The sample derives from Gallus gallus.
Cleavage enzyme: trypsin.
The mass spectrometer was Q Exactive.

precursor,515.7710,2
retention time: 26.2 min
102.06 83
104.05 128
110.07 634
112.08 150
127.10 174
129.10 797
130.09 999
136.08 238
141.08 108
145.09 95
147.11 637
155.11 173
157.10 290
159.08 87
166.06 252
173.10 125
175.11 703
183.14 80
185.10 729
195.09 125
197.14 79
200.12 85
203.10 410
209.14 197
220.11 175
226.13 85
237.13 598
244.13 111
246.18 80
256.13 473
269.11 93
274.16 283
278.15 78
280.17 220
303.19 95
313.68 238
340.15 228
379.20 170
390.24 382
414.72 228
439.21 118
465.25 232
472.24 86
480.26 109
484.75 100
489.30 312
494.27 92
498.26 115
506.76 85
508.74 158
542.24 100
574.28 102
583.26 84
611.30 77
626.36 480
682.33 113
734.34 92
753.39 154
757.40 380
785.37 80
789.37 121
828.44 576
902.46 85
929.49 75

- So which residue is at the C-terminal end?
  K (lysine).

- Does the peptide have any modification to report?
  The answer is no.

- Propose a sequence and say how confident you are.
  TTAMHVSGVK
Probability: 0.99

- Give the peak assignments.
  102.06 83 unknown
104.05 128 Imm-M
110.07 634 Imm-H
112.08 150 unknown
127.10 174 unknown
129.10 797 y(1)-H2O+
130.09 999 y(1)-NH3+
136.08 238 unknown
141.08 108 unknown
145.09 95 unknown
147.11 637 y(1)+
155.11 173 unknown
157.10 290 internal-GV
159.08 87 unknown
166.06 252 unknown
173.10 125 unknown
175.11 703 a(2)+
183.14 80 unknown
185.10 729 unknown
195.09 125 unknown
197.14 79 unknown
200.12 85 unknown
203.10 410 b(2)+
209.14 197 internal-HV-CO
220.11 175 unknown
226.13 85 unknown
237.13 598 internal-HV
244.13 111 internal-VSG
246.18 80 unknown
256.13 473 b(3)-H2O+
269.11 93 internal-MH
274.16 283 unknown
278.15 78 unknown
280.17 220 unknown
303.19 95 unknown
313.68 238 y(6)++
340.15 228 internal-AMH
379.20 170 y(7)++
390.24 382 y(4)+
414.72 228 y(8)++
439.21 118 internal-AMHV
465.25 232 y(9)++
472.24 86 unknown
480.26 109 unknown
484.75 100 unknown
489.30 312 y(5)+
494.27 92 unknown
498.26 115 unknown
506.76 85 p-H2O++
508.74 158 unknown
542.24 100 b(5)+
574.28 102 unknown
583.26 84 unknown
611.30 77 unknown
626.36 480 y(6)+
682.33 113 unknown
734.34 92 unknown
753.39 154 unknown
757.40 380 y(7)+
785.37 80 b(8)+
789.37 121 unknown
828.44 576 y(8)+
902.46 85 unknown
929.49 75 y(9)+

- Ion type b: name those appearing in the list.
  b2, b5 and b8.

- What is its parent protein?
  Nucleoporin 210 (NUP210, A0A8V1A6M1), residues 1552 to 1561.

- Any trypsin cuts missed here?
  Missed cleavages: none.